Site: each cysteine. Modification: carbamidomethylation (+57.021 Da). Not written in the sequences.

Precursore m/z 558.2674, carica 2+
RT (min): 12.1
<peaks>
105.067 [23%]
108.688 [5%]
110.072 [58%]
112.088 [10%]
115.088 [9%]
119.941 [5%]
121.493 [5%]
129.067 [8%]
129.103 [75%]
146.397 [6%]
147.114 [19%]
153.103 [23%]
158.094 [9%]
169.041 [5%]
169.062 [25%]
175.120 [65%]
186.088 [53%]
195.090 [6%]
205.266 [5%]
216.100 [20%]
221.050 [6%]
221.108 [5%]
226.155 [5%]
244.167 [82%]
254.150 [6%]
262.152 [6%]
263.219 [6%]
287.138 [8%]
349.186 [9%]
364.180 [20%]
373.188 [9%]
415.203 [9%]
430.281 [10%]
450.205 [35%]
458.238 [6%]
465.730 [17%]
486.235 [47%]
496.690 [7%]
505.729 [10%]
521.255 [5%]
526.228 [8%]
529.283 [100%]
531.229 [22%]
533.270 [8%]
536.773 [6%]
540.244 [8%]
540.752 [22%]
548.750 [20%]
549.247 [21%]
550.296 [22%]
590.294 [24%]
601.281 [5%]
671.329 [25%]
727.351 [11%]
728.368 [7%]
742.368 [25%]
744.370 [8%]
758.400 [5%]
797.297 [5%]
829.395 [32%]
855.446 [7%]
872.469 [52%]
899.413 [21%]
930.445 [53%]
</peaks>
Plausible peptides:
1) GQTSANAHSSR 99%
Modified residues: none | Formula: C42H70N18O18 | Monoisotopic mass: 1114.5115 Da | Bonds covered: 8 of 10 | From protein: Kinesin-like protein KIF2A (KIF2A, O00139) | Residues: 424-434 | Organism: Homo sapiens | Precursor neutral mass: 1114.520 Da
Assignments:
<peaks>
105.067 [23%] [?]
108.688 [5%] [?]
110.072 [58%] [imm. H]
112.088 [10%] [imm. R-NH3]
115.088 [9%] [?]
119.941 [5%] [?]
121.493 [5%] [?]
129.067 [8%] [?]
129.103 [75%] [?]
146.397 [6%] [?]
147.114 [19%] [?]
153.103 [23%] [?]
158.094 [9%] [a2]
169.041 [5%] [?]
169.062 [25%] [b2-NH3]
175.120 [65%] [y1]
186.088 [53%] [b2]
195.090 [6%] [?]
205.266 [5%] [?]
216.100 [20%] [?]
221.050 [6%] [?]
221.108 [5%] [?]
226.155 [5%] [?]
244.167 [82%] [?]
254.150 [6%] [?]
262.152 [6%] [y2]
263.219 [6%] [?]
287.138 [8%] [b3]
349.186 [9%] [y3]
364.180 [20%] [?]
373.188 [9%] [?]
415.203 [9%] [y8++]
430.281 [10%] [?]
450.205 [35%] [?]
458.238 [6%] [?]
465.730 [17%] [y9++]
486.235 [47%] [y4]
496.690 [7%] [?]
505.729 [10%] [?]
521.255 [5%] [?]
526.228 [8%] [?]
529.283 [100%] [?]
531.229 [22%] [?]
533.270 [8%] [?]
536.773 [6%] [?]
540.244 [8%] [?]
540.752 [22%] [?]
548.750 [20%] [?]
549.247 [21%] [?]
550.296 [22%] [?]
590.294 [24%] [?]
601.281 [5%] [?]
671.329 [25%] [y6]
727.351 [11%] [?]
728.368 [7%] [?]
742.368 [25%] [y7]
744.370 [8%] [?]
758.400 [5%] [?]
797.297 [5%] [?]
829.395 [32%] [y8]
855.446 [7%] [?]
872.469 [52%] [?]
899.413 [21%] [?]
930.445 [53%] [y9]
</peaks>

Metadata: The specimen is from Homo sapiens. Sample details: material: cell line; clinical group: cervical cancer; strain: ME180. Fragment ions were generated by HCD.